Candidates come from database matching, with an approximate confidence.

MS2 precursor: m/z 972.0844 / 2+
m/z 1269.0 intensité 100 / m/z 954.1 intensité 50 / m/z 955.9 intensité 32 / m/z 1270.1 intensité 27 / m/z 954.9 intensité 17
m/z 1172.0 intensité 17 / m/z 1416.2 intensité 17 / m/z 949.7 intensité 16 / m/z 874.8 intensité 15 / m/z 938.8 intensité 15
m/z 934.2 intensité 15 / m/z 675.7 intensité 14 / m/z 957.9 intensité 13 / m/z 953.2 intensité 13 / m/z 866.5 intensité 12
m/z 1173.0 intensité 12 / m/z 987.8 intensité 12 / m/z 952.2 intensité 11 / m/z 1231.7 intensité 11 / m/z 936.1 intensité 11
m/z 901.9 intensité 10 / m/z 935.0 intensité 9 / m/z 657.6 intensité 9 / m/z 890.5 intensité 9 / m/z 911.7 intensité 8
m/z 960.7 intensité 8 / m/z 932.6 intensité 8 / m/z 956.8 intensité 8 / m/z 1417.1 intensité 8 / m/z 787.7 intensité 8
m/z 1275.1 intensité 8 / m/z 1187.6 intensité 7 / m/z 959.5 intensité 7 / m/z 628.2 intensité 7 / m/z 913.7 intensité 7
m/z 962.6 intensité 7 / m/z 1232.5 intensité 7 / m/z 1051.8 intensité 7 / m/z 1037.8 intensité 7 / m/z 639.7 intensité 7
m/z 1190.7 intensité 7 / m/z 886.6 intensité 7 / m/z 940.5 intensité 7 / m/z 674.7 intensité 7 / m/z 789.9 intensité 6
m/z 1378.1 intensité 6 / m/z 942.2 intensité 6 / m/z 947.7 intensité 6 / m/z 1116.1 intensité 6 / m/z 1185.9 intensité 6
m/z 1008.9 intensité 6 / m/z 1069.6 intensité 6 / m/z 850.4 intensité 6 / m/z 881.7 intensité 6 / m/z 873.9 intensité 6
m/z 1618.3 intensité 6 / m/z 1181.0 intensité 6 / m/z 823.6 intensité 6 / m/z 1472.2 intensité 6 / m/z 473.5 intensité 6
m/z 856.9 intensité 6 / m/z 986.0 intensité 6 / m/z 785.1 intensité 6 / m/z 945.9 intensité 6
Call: VLITTFPALLSIEGVTLR
Confidence: 90%
Modified residues: none
Molecular formula: C91H155N21O25
Precursor error: +2.0 ppm
Backbone bonds with an ion: 8 of 17
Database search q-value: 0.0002
Precursor neutral mass: 1942.154 Da
Order not shown by the fragments: V1-I3, A8-L9, E13-R18
Labelled peaks: 657.6: y6-NH3 or b6-H2O, 674.7: y6, 675.7: b6, 787.7: y7, 874.8: y8, 938.8: b9-H2O, 956.8: b9, 987.8: y9, 1172.0: y11, 1173.0: y11 13C, 1269.0: y12, 1270.1: b12, 1416.2: y13, 1417.1: y13 13C, 1618.3: y15

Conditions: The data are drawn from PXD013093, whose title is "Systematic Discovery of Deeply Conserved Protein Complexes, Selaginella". Derived from Selaginella moellendorffii. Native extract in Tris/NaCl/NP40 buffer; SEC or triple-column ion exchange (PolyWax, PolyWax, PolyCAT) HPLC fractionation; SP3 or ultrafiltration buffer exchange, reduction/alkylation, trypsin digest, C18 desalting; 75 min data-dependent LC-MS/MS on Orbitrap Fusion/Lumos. Sample details: run type: fraction series; material: green tissue; extract: native protein extract, size exclusion chromatography; fraction: SEC fraction 12. The enzyme used for digestion was trypsin. Recorded on Orbitrap Fusion Lumos. The fragment scans are low resolution (about ±0.5 m/z).